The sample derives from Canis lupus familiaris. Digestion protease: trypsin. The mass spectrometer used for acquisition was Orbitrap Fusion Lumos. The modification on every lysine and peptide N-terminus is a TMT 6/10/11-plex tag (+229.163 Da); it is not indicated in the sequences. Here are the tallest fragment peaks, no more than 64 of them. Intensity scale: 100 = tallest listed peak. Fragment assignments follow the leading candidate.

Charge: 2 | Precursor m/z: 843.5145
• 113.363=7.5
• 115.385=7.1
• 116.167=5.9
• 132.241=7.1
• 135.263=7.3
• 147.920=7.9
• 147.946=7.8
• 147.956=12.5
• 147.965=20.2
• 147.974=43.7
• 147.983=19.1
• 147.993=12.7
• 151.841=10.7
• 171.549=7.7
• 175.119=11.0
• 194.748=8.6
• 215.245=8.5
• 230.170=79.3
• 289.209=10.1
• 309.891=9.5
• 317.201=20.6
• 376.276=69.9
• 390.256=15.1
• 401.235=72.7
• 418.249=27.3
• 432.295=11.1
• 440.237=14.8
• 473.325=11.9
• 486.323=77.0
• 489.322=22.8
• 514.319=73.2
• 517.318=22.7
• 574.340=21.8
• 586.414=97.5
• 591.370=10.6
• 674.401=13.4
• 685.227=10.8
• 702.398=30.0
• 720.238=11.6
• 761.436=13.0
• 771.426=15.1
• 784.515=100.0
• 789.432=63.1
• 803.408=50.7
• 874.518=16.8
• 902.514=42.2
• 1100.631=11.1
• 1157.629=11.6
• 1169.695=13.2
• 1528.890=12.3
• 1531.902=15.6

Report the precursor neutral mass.
1685.014 Da, from (m/z − 1.00728) × 2.

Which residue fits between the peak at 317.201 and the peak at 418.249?
Peak-to-peak difference 101.048; matches threonine (T), residue mass 101.048.

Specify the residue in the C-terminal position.
Lysine (K).

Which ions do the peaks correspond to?
376.276 y1 +K, 586.414 y3 +PL, 784.515 y5 +PT, 317.201 b1 +S, 418.249 b2 +T, 517.318 b3 +V, 574.340 b4 +G, 702.398 b5 +Q, 789.432 b6 +S, 902.514 b7 +L, 771.426 b6-H2O, 289.209 a1, 390.256 a2, 489.322 a3, 674.401 a5, 761.436 a6, 874.518 a7, 230.170 tag ion

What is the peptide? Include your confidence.
STVGQSLPTPLK, 99%

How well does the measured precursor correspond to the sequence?
Calculated m/z 843.5137 implies an error of +0.9 ppm.

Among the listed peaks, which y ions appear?
y1, y3 and y5.

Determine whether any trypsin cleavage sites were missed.
Missed cleavages: none.